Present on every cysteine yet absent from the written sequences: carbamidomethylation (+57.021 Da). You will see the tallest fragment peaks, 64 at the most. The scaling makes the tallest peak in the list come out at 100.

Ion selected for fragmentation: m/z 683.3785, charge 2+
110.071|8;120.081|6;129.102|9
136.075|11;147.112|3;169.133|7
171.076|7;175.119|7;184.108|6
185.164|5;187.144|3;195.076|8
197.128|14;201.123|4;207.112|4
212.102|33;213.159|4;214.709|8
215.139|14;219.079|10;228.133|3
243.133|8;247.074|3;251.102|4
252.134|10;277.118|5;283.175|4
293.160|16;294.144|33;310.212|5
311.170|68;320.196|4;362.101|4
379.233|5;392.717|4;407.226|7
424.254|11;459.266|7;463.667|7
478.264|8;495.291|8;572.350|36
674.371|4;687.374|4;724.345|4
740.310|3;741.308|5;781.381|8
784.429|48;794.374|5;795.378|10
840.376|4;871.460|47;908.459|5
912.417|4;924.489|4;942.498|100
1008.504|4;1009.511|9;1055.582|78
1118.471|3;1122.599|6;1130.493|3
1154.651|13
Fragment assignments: y1+ 175.119, y5+ 459.266, y6+ 572.350, y7+ 687.374, y8+ 784.429, y8++ 392.717, y9+ 871.460, y10+ 942.498, y11+ 1055.582, y12+ 1154.651, b2+ 212.102, b3+ 311.170, b4+ 424.254, b5+ 495.291, y10-H2O+ 924.489, b2-NH3+ 195.076, b3-H2O+ 293.160, b3-NH3+ 294.144, b4-NH3+ 407.226, b5-NH3+ 478.264, a2+ 184.108, a3+ 283.175, precursor-H2O++ 674.371, internal PV-CO 169.133, internal VI-CO 185.164, internal PV 197.128, internal VI 213.159, internal IGG 228.133, internal PVI 310.212
ID: NPVIASPDIGGVAR
Posterior probability: 99%
Alternative assignments: none
Mods: none; Monoisotopic mass: 1364.7412 Da; Mass error: +0.9 ppm; Backbone bonds with an ion: 9 of 13; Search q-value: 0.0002; Precursor neutral mass: 1364.742 Da; Order taken from the database: N1-P2, G10-A13

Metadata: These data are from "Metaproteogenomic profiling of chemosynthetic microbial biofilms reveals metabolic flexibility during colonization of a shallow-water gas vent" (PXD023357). Experimental condition: organism: microbial mat metagenome (Epsilon- and Gammaproteobacteria); material: filamentous microbial biofilm; setting: shallow-water marine gas vent, about 3 m depth; extract: total protein, Laemmli buffer and urea, in-gel trypsin digest; method: label-free nanoLC-MS/MS, C18, Q Exactive HF, data-dependent acquisition. Proteins were proteolysed with trypsin.